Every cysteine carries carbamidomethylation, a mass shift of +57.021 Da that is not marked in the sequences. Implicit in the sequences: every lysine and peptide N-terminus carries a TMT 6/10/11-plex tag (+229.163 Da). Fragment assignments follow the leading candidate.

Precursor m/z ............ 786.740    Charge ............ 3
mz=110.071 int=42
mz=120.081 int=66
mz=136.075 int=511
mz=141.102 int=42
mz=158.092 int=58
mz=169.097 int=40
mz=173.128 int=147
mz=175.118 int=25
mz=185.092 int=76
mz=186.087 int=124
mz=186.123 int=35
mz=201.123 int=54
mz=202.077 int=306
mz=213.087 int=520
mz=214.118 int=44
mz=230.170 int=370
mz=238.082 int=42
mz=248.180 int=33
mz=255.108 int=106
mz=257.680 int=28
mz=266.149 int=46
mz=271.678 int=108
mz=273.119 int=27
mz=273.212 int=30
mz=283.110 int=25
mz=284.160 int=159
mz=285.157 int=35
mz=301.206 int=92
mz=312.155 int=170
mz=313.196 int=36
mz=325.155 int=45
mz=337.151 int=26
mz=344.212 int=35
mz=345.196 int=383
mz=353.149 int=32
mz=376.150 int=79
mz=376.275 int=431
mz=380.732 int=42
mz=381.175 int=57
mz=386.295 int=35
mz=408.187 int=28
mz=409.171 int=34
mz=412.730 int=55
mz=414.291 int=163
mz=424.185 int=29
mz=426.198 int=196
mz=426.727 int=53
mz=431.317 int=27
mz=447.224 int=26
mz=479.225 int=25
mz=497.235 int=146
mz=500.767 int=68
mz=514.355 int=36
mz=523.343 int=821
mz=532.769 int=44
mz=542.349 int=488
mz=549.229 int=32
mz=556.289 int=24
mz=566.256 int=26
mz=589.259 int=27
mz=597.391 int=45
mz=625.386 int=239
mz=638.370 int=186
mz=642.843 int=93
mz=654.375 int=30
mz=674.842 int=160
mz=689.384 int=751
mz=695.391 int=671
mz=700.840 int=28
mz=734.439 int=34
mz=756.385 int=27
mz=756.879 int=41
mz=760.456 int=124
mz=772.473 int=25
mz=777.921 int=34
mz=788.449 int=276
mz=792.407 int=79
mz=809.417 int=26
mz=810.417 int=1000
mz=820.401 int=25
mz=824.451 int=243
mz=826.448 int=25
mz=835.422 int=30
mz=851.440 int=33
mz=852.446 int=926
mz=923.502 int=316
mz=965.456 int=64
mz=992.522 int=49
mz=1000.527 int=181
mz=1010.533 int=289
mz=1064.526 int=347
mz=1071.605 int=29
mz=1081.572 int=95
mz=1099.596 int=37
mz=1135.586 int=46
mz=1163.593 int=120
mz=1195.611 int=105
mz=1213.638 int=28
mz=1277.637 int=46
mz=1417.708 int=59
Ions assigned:
376.275  y1
523.343  y2
638.370  y3
695.391  y4
810.417  y5
923.502  y6
1010.533  y7
1081.572  y8
1195.611  y9
835.422  y13²⁺
301.206  b1
414.291  b2
542.349  b3
689.384  b4
852.446  b5
1064.526  b7
1163.593  b8
1277.637  b9
792.407  y5-H2O
992.522  y7-H2O
625.386  b4-CH4SO
788.449  b5-CH4SO
1000.527  b7-CH4SO
1099.596  b8-CH4SO
1213.638  b9-CH4SO
1417.708  b11-H2O
273.212  a1
386.295  a2
514.355  a3
824.451  a5
158.092  NA-CO internal
173.128  SI-CO internal
185.092  PD-CO internal
186.087  NA internal
186.123  VN-CO internal
201.123  SI internal
213.087  PD internal
214.118  VN internal
255.108  NAS-H2O internal
273.119  NAS internal
285.157  VNA internal
312.155  PDV internal
376.150  YPD internal
426.198  PDVN internal
497.235  PDVNA internal
120.081  immonium F
136.075  immonium Y
230.170  whole tag
Match: ALQM(+15.99)YPDVNASIDGDFK, probability 0.99
Modified residues: oxidation on M4
Formula: C99[13C]8H166N22[15N]2O33S
Calculated mass: 2357.1979 Da
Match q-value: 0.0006
Precursor neutral mass: 2357.198 Da
Order taken from the database: P6-D7

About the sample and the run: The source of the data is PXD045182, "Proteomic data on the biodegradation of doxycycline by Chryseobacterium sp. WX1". Sample species: Chryseobacterium sp. P567. The sample: strain: WX1; material: cells; time: 24 h; medium: doxycycline degradation medium. Proteolysis: trypsin. Instrument = Orbitrap Exploris 480; fragmentation = HCD.